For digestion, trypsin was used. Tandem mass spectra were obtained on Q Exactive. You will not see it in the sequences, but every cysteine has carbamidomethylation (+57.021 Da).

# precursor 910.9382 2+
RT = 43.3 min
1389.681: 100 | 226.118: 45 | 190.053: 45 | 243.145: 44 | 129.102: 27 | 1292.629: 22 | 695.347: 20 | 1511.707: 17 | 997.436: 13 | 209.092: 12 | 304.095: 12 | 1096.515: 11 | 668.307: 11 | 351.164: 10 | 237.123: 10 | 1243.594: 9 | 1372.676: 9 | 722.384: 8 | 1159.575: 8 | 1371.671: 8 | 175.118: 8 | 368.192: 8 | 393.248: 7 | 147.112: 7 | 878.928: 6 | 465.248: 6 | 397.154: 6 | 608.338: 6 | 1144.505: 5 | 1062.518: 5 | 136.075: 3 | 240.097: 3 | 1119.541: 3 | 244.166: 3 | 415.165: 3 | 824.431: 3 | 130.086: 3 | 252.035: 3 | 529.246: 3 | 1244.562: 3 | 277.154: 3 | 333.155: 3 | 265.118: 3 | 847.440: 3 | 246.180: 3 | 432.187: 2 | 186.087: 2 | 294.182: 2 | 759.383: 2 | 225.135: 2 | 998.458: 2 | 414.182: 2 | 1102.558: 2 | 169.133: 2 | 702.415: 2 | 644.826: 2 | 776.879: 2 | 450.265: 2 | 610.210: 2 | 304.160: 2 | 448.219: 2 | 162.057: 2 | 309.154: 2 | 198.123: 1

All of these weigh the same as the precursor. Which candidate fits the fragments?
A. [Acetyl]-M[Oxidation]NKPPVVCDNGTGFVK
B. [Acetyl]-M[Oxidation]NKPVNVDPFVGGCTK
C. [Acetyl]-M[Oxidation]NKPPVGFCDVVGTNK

Answer: A
A count of matched b and y ions gives 17 for A, 9 for B and 10 for C.

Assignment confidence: secure, 99%
Peak labels: y1 147.112; y2 246.180; y3 393.248; y4 450.265; y6 608.338; y7 722.384; y9 997.436; y10 1096.515; y12 1292.629; y13 1389.681; y13²⁺ 695.347; y14²⁺ 759.383; b1 190.053; b2 304.095; b3 432.187; b4 529.246; b7 824.431; y1-H2O 129.102; y1-NH3 130.086; y13-H2O 1371.671; b2-CH4SO 240.097; b3-CH4SO 368.192; b3-H2O 414.182; b3-NH3 415.165; b4-CH4SO 465.248; a1 162.057; internal NK 243.145; internal PPV 294.182; internal PPVVCD 668.307; y13-H2O M+1 1372.676